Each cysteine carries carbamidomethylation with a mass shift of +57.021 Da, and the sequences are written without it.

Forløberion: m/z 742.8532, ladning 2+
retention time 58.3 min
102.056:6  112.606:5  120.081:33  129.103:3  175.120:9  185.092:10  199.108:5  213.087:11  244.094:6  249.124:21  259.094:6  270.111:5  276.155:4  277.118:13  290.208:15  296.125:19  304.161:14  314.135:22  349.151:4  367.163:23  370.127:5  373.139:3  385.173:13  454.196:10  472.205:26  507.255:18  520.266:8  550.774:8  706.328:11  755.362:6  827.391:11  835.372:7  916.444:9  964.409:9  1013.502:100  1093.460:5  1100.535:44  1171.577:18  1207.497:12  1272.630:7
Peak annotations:
  1013.502 y10
  1100.535 y11
  472.205 b5
  367.163 b4-H2O
  314.135 b3
  296.125 b3-H2O
  1171.577 y12
  507.255 y10++
  385.173 b4
  213.087 b2
  185.092 a2
  454.196 b5-H2O
  175.120 y1
  916.444 y9
  550.774 y11++
  1272.630 y13
  102.056 E immonium
  244.094 internal-GDA
  199.108 internal-PT
  270.111 internal-PGD
  373.139 internal-DAGE
Interpretation: DPTASPGDAGEQAIR
Conf.: 90%
PTMs: none; Calculated mass: 1483.6903 Da; Intensity explained: 66%; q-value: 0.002; Precursor neutral mass: 1483.692 Da

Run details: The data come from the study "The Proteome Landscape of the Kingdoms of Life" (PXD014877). Conditions of this sample: organism: Gallus gallus; fraction: high-pH fraction 7. The enzyme used for digestion was trypsin. Tandem mass spectra were obtained on Q Exactive by means of HCD fragmentation.